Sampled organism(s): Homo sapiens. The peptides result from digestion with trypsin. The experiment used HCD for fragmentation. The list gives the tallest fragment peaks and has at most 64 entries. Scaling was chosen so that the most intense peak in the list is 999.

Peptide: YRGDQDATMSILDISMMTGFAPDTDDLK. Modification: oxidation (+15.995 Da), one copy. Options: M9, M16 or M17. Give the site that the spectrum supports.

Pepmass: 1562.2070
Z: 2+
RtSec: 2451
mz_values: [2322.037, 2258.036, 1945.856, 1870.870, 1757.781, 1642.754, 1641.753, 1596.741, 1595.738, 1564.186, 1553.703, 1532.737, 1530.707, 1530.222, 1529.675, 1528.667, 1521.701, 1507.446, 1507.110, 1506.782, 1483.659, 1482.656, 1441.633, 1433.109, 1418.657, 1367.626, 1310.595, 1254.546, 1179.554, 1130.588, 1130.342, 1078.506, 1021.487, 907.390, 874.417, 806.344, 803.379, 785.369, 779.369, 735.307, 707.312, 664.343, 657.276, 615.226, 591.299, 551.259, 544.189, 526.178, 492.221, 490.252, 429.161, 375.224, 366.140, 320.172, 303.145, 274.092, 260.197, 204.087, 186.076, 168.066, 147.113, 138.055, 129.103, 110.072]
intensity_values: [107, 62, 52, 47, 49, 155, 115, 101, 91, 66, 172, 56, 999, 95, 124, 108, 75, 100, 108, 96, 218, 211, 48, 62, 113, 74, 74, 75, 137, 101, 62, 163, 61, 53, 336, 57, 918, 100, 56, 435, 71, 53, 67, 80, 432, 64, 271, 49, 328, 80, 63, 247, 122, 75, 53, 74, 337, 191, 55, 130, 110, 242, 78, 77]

Site = M9; peptide = YRGDQDATM[Oxidation]SILDISMMTGFAPDTDDLK. With the modification on M9 there is a fit to b13 at 1482.656, y14 at 1528.667 and y15 at 1641.753; with it on M16 there is not. Checked against b13 at 1482.656, y14 at 1528.667 and y15 at 1641.753: M9 fits, no fit for M17.

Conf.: 0.99
Annotated peaks: 147.113 = y1; 260.197 = y2; 375.224 = y3; 490.252 = y4; 591.299 = y5; 803.379 = y7; 874.417 = y8; 1021.487 = y9; 1078.506 = y10; 1179.554 = y11; 1310.595 = y12; 1441.633 = y13; 1528.667 = y14; 1641.753 = y15; 320.172 = b2; 492.221 = b4; 735.307 = b6; 806.344 = b7; 907.390 = b8; 1254.546 = b11; 1367.626 = b12; 1482.656 = b13; 1595.738 = b14; 129.103 = y1-H2O; 785.369 = y7-H2O; 303.145 = b2-NH3; 1418.657 = b13-CH4SO; 707.312 = a6; 1553.703 = prec-NH3++; 429.161 = PDTD internal; 544.189 = PDTDD internal; 657.276 = PDTDDL internal; 1483.659 = b13 isotope; 1529.675 = y14 isotope; 1596.741 = b14 isotope; 1642.754 = y15 isotope